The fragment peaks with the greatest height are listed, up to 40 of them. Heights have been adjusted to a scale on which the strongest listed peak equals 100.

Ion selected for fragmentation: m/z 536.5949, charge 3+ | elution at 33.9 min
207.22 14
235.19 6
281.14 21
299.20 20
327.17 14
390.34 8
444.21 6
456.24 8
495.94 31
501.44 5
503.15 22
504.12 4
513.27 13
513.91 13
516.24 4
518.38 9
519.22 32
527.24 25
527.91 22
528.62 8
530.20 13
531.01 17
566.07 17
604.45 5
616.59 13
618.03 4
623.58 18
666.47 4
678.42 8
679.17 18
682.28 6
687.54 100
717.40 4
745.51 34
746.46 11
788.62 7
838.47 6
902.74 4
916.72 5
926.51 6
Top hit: SFQDVHDLYEGGIK - 99%
Monoisotopic mass: 1606.7627 Da | Mass error: +0.1 ppm | Matched intensity: 42% | Cleavages seen: 7 of 13 | Peptide ends: one end was not made by the enzyme | Residues the ladder does not order: S1-F2, H6-D7, L8-Y9, G11-K14
Fragment annotation: 503.15 -> y5, 390.34 -> y7 2+ +LY, 516.24 -> y9 2+ +HD, 566.07 -> y10 2+ +V, 623.58 -> y11 2+ +D, 687.54 -> y12 2+ +Q, 235.19 -> b2 +SF, 618.03 -> b10 2+, 299.20 -> y3-H2O, 678.42 -> y12-H2O 2+, 207.22 -> a2, 531.01 -> prec-H2O 3+, 504.12 -> y5 13C

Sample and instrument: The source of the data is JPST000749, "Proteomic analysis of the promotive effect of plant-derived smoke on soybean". Digest: trypsin. Instrument | LTQ Orbitrap. Fragments were measured at unit resolution, so match them within 0.5 m/z.